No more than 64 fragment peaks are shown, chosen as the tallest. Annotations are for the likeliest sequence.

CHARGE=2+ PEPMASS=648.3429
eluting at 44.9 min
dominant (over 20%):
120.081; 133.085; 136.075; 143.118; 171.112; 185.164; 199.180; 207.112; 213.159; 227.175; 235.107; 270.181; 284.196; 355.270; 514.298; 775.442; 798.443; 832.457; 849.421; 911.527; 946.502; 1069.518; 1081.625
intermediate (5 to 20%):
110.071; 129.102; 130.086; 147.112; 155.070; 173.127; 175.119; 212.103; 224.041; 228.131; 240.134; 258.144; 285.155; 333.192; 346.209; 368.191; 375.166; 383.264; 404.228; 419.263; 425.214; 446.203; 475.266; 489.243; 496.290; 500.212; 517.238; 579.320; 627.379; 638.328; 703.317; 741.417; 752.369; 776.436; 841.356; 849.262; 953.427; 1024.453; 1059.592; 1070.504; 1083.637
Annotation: y1 +K = 147.112; y2 +W = 333.192; y3 +A = 404.228; y4 +A = 475.266; y5 +Y = 638.328; y6 +N = 752.369; y7 +P = 849.421; y7++ = 425.214; y9 +GY = 1069.518; b2 +LL = 227.175; b3 +G = 284.196; y1-H2O = 129.102; y1-NH3 = 130.086; a2 = 199.180; internal YPN = 375.166; internal PNYA = 446.203; internal PNYAA = 517.238; internal PNYAAW = 703.317; Imm-Y = 136.075
Best match: LLGYPNYAAWK
Est. probability: 0.99
PTMs: none
Precursor error: +0.2 ppm
Explained intensity: 36%
Neutral mass: 1294.671 Da
Stretches of unproven order: none
Probably mixed in: LVGLLGNLPAAQK, 2+, precursor 647.40. Ions: b2 = 213.159; b3 = 270.181; y3 = 346.209; b4 = 383.264; y5 = 514.298; y6 = 627.379; y8 = 798.443; y9 = 911.527

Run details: Proteins were proteolysed with trypsin. MS used: Q Exactive HF.